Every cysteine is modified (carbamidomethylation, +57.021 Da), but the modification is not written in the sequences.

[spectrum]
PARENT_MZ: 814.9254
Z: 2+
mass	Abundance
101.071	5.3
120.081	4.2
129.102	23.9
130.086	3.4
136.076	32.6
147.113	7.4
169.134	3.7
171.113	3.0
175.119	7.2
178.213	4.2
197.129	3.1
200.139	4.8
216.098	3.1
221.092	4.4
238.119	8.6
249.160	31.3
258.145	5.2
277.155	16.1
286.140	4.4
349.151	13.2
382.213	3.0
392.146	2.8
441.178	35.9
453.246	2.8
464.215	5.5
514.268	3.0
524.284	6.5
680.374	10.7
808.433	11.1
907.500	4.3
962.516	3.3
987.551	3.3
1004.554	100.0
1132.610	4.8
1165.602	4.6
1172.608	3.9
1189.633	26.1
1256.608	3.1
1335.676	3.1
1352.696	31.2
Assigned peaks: none
Candidate: no confident match
Precursor neutral mass: 1627.836 Da

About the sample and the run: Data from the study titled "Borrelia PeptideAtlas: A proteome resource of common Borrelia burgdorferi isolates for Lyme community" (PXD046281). Sampled organism(s): Borreliella burgdorferi. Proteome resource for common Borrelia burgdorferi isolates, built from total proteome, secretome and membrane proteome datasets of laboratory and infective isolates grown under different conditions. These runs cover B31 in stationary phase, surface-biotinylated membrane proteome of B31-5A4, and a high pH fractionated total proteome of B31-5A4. Experimental condition: run type: fraction series; strain: B31-5A4; extract: total proteome, high pH reversed-phase fractionation; fraction: fraction 10.